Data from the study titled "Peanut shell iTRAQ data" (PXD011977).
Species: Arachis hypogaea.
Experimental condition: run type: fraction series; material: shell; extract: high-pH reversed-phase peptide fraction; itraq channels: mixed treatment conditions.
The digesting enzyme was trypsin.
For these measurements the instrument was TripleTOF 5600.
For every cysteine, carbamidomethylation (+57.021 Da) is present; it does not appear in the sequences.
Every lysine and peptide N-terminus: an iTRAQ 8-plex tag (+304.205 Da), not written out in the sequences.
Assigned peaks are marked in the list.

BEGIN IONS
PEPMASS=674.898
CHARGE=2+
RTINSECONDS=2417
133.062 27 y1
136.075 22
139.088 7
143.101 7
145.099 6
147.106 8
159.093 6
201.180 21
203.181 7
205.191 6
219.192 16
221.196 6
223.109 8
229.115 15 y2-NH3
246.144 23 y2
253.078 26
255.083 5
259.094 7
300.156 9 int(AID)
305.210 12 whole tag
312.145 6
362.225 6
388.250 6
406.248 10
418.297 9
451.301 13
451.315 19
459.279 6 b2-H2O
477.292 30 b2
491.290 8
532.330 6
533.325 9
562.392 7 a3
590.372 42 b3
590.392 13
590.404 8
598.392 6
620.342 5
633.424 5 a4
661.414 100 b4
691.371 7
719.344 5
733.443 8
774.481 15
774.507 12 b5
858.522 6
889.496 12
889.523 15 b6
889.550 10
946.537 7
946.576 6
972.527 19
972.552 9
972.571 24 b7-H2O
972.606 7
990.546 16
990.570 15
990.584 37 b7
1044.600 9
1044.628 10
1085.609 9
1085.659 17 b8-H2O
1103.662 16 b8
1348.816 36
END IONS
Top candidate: TAIAIDTILN
Posterior probability: 0.99
Other candidates: none close
Modifications: only the fixed ones; Chemical formula: C53[13C]7H105N14[15N]O19; Theoretical neutral mass: 1347.7916 Da; Intensity explained: 45%; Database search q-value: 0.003; Measured neutral mass: 1347.781 Da; Cleavage: one end was not made by the enzyme; Residues the ladder does not order: T1-A2